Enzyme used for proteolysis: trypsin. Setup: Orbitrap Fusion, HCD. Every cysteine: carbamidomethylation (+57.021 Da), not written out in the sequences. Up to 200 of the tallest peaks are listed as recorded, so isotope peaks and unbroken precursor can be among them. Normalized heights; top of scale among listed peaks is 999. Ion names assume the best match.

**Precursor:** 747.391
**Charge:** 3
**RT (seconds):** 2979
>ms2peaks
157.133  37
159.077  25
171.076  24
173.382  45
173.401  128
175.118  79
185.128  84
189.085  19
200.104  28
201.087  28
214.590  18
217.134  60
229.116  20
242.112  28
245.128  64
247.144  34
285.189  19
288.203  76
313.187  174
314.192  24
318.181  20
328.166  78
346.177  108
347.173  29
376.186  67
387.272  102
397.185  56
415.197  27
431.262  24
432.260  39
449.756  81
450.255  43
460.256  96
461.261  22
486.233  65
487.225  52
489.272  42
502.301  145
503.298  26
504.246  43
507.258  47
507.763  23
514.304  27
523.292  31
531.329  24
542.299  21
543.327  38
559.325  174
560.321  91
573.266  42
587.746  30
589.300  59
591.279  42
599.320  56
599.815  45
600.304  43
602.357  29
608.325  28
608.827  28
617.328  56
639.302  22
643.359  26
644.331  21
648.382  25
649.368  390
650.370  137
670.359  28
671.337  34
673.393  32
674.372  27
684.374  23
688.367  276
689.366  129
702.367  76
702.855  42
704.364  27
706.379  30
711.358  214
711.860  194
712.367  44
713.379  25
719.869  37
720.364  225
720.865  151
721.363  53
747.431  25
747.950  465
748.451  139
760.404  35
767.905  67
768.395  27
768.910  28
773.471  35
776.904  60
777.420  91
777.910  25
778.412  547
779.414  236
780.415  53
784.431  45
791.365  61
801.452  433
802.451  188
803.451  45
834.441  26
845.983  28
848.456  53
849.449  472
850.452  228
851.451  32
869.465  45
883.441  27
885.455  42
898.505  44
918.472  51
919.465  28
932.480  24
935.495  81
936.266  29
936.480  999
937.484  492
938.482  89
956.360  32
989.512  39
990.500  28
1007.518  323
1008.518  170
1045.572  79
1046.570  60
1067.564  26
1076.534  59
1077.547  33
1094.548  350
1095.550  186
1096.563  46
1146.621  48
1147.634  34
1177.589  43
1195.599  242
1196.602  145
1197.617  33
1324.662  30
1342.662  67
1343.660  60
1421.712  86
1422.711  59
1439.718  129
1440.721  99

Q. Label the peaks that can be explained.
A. a2 at 157.133, int SA at 159.077, int TS-H2O at 171.076, y1 at 175.118, b2 at 185.128, int TS at 189.085, int AQ at 200.104, int AE at 201.087, int PF-CO at 217.134, int VE at 229.116, int PF at 245.128, int FV at 247.144, a3 at 285.189, y2 at 288.203, b3 at 313.187, b3 iso1 at 314.192, int PFT-H2O at 328.166, int PFT at 346.177, int AQF at 347.173, int FVE at 376.186, y3 at 387.272, a4 at 432.260, b4 at 460.256, b4 iso1 at 461.261, int FVEL at 489.272, y4 at 502.301, int QFVE at 504.246, a5 at 531.329, b5-NH3 at 542.299, b5 at 559.325, y11-H2O²⁺ at 589.300, int PFTSAS at 591.279, y5 at 649.368, y5 iso1 at 650.370, b6-H2O at 670.359, b6-NH3 at 671.337, b6 at 688.367, b6 iso1 at 689.366, y13-H2O²⁺ at 711.358, y13-H2O²⁺ iso1 at 711.860, y13-H2O²⁺ iso2 at 712.367, y13²⁺ at 720.364, y13²⁺ iso1 at 720.865, y13²⁺ iso2 at 721.363, y6-H2O at 760.404, y14-H2O²⁺ at 767.905, y14-NH3²⁺ at 768.395, y14²⁺ at 776.904, y6 at 778.412, y6 iso1 at 779.414, y6 iso2 at 780.415, b7-NH3 at 784.431, b7 at 801.452, b7 iso1 at 802.451, b7 iso2 at 803.451, y7 at 849.449, y7 iso1 at 850.452, y7 iso2 at 851.451, b8 at 898.505, y8-H2O at 918.472, y8 at 936.480, y8 iso1 at 937.484, y8 iso2 at 938.482, y9-H2O at 989.512, y9 at 1007.518, y9 iso1 at 1008.518, b9 at 1045.572, b9 iso1 at 1046.570, y10-H2O at 1076.534, y10-H2O iso1 at 1077.547, y10 at 1094.548, y10 iso1 at 1095.550, y10 iso2 at 1096.563, b10 at 1146.621, y11-H2O at 1177.589, y11 at 1195.599, y11 iso1 at 1196.602, y12-H2O at 1324.662, y12 at 1342.662, y12 iso1 at 1343.660, y13-H2O at 1421.712, y13-H2O iso1 at 1422.711, y13 at 1439.718, y13 iso1 at 1440.721

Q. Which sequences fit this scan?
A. LAQFVELPFTSASAEFN(deam)VLR
Estimated confidence: 99%

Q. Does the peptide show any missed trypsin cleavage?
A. Missed cleavages: none.

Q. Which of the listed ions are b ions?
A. b2, b3, b4, b5, b6, b7, b8, b9 and b10.

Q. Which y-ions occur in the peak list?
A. y1, y2, y3, y4, y5, y6, y7, y8, y9, y10, y11, y12, y13 and y14.